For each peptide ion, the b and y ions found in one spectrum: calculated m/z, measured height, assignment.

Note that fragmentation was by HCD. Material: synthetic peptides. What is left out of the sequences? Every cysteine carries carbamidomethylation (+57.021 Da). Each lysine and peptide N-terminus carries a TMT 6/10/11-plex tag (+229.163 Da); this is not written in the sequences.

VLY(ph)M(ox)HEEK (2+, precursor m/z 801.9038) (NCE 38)
mass=329.239, height=100 b1
mass=376.276, height=67 y1
mass=442.323, height=52 b2
mass=505.318, height=42 y2
mass=685.352, height=38 b3
mass=634.361, height=36 y3
mass=771.420, height=36 y4
mass=1098.489, height=10 b6
mass=832.388, height=6 b4
mass=918.455, height=5 y5
mass=386.214, height=4 y4^2+
mass=969.447, height=4 b5
mass=1227.532, height=4 b7
mass=1274.569, height=3 y7

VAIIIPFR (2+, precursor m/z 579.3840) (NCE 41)
mass=513.360, height=100 b3
mass=175.119, height=89 y1
mass=626.444, height=81 b4
mass=400.276, height=61 b2
mass=329.239, height=47 b1
mass=419.240, height=40 y3
mass=829.529, height=32 y7
mass=739.528, height=25 b5
mass=532.324, height=11 y4
mass=645.408, height=11 y5
mass=758.492, height=10 y6
mass=322.187, height=3 y2

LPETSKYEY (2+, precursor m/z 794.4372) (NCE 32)
mass=343.254, height=100 b1
mass=1245.620, height=69 y8
mass=703.900, height=18 b8^2+
mass=1019.525, height=9 y6
mass=557.847, height=8 b6^2+
mass=569.350, height=7 b3
mass=623.314, height=7 y8^2+
mass=639.379, height=7 b7^2+
mass=918.477, height=5 y5
mass=831.445, height=4 y4
mass=670.397, height=3 b4
mass=1148.567, height=3 y7
mass=440.307, height=2 b2
mass=757.429, height=2 b5

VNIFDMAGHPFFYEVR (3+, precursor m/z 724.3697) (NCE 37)
mass=957.483, height=100 y7
mass=818.461, height=56 b5
mass=1077.560, height=47 b8
mass=274.187, height=23 y2
mass=556.366, height=19 b3
mass=1020.539, height=19 b7
mass=949.501, height=18 b6
mass=713.362, height=16 y5
mass=860.430, height=15 y6
mass=443.282, height=13 b2
mass=175.119, height=12 y1
mass=703.434, height=9 b4
mass=329.239, height=7 b1
mass=1151.563, height=7 y9
mass=566.293, height=6 y4
mass=607.813, height=5 b9^2+
mass=479.245, height=4 y7^2+
mass=803.408, height=3 b12^2+
mass=1094.542, height=3 y8
mass=1214.619, height=3 b9
mass=1222.600, height=3 y10
mass=403.230, height=2 y3
mass=729.874, height=2 b11^2+
mass=1353.641, height=2 y11
mass=611.804, height=1 y10^2+
mass=1468.668, height=1 y12
mass=1615.736, height=1 y13

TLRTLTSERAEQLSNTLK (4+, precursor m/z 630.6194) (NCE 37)
mass=376.276, height=100 y1
mass=489.360, height=50 y2
mass=590.407, height=25 y3
mass=704.450, height=25 y4
mass=791.482, height=25 y5
mass=300.705, height=17 b3^2+
mass=496.617, height=17 b11^3+
mass=539.304, height=17 b12^3+
mass=606.009, height=17 b14^3+
mass=644.023, height=17 b15^3+
mass=677.706, height=17 b16^3+
mass=715.401, height=8 b17^3+
mass=744.423, height=8 b11^2+
mass=808.452, height=8 b12^2+
mass=960.534, height=8 y15^2+
mass=965.531, height=8 b15^2+
mass=1016.055, height=8 b16^2+

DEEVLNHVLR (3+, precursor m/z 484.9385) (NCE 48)
mass=603.282, height=100 b3
mass=474.240, height=67 b2
mass=175.119, height=41 y1
mass=345.197, height=40 b1
mass=387.271, height=25 y3
mass=288.203, height=24 y2
mass=702.351, height=17 b4
mass=524.330, height=11 y4
mass=638.373, height=10 y5
mass=262.669, height=6 y4^2+
mass=751.457, height=4 y6
mass=815.435, height=3 b5
mass=929.478, height=1 b6

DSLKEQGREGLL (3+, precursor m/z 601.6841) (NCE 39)
mass=345.197, height=100 b1
mass=729.927, height=97 y11^2+
mass=516.310, height=91 b5^2+
mass=451.789, height=72 b4^2+
mass=580.340, height=62 b6^2+
mass=772.431, height=50 y7
mass=432.229, height=44 b2
mass=608.851, height=38 b7^2+
mass=132.102, height=31 y1
mass=545.313, height=28 b3
mass=644.373, height=25 y6
mass=901.474, height=22 y8
mass=629.869, height=16 y9^2+
mass=245.186, height=12 y2
mass=686.411, height=12 y10^2+
mass=686.901, height=12 b8^2+
mass=1216.694, height=3 b7

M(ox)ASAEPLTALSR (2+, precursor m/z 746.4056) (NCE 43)
mass=757.457, height=100 y7
mass=175.119, height=84 y1
mass=1115.605, height=35 y11
mass=735.354, height=32 b5
mass=446.272, height=26 y4
mass=957.536, height=23 y9
mass=262.151, height=16 y2
mass=1044.568, height=15 y10
mass=377.206, height=12 b1
mass=547.320, height=12 y5
mass=375.235, height=10 y3
mass=886.499, height=9 y8
mass=535.275, height=6 b3
mass=606.312, height=6 b4
mass=448.243, height=4 b2
mass=660.404, height=2 y6
mass=1230.660, height=2 b10

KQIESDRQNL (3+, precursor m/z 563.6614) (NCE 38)
mass=580.340, height=100 b6^2+
mass=479.310, height=48 b4^2+
mass=530.305, height=48 y4
mass=358.247, height=39 b2^2+
mass=414.789, height=35 b3^2+
mass=294.218, height=26 b1^2+
mass=658.390, height=26 b7^2+
mass=861.406, height=26 y7
mass=522.826, height=22 b5^2+
mass=732.363, height=22 y6
mass=974.490, height=13 y8
mass=1102.549, height=9 y9
mass=246.145, height=4 y2
mass=587.428, height=4 b1